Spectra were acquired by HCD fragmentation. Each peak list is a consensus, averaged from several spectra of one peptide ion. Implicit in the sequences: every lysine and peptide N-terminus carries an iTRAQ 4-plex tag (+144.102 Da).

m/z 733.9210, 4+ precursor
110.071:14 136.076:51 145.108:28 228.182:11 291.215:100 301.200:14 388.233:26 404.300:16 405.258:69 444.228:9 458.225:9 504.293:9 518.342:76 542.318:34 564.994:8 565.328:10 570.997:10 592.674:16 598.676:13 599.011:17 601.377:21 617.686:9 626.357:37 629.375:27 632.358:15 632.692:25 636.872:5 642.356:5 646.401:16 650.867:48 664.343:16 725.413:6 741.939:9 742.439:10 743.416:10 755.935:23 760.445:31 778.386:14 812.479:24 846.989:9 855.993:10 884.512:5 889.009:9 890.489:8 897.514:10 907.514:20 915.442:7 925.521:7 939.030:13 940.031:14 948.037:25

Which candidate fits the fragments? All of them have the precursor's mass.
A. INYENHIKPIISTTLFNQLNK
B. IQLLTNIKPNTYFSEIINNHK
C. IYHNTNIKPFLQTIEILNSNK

Pick A, INYENHIKPIISTTLFNQLNK. Matched b and y ions per candidate: 16 for A, 2 for B and 4 for C.

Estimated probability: 99%
Explained peaks:
- 291.215: y1
- 405.258: y2
- 518.342: y3
- 646.401: y4
- 760.445: y5
- 907.514: y6
- 664.343: b4
- 778.386: b5
- 915.442: b6
- 458.225: b6++
- 650.867: b8++
- 755.935: b10++
- 504.293: b10+++
- 812.479: b11++
- 855.993: b12++
- 570.997: b12+++
- 388.233: y2-NH3
- 629.375: y4-NH3
- 743.416: y5-NH3
- 890.489: y6-NH3
- 642.356: b8-NH3++
- 846.989: b12-H2O++
- 897.514: b13-H2O++
- 948.037: b14-H2O++
- 110.071: imm(H)
- 136.076: imm(Y)
- 145.108: whole tag